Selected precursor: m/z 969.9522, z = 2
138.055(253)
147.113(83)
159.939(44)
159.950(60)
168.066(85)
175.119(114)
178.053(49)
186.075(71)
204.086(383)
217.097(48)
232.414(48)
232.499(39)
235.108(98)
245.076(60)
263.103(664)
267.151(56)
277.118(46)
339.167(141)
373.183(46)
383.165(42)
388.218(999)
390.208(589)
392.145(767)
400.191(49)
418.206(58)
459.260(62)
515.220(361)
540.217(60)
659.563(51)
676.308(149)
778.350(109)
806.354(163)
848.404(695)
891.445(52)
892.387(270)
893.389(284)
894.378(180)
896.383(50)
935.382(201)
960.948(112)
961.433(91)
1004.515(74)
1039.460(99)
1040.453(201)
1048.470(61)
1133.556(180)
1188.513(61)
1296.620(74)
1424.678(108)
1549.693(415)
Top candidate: [+57.0215]-ADRDQYELLC[+57.0215]LDNTR
ID confidence: favoured
Competing matches: AD[+57.0215]RDQYELLC[+57.0215]LDNTR, outside chance
Precursor neutral mass: 1937.890 Da
Fragment ions (top candidate): y1+ 175.119 | y3-NH3+ 373.183 | b3-NH3+ 383.165 | y3+ 390.208 | b3+ 400.191 | b4+ 515.220 | y6+ 778.350 | y13++ 848.404 | b7+ 935.382 | parent-H2O++ 960.948 | parent-NH3++ 961.433 | y8+ 1004.515 | b8+ 1048.470 | y9+ 1133.556 | y10+ 1296.620 | y11+ 1424.678 | b12+ 1549.693

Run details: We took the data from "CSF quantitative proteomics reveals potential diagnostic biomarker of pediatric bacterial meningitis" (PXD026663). Sample organism: Homo sapiens. CSF 50 ul, RapigestSF denaturation, DTT reduction, IAM alkylation, overnight trypsin digestion, desalting; nanoLC (EASY-nLC 1000) Q Exactive Plus, 120 min gradient, DDA HCD. Experimental condition: material: cerebrospinal fluid. Protease used: trypsin. The peak lists were processed by MaxQuant, which moves fragments of known charge to their 1+ m/z.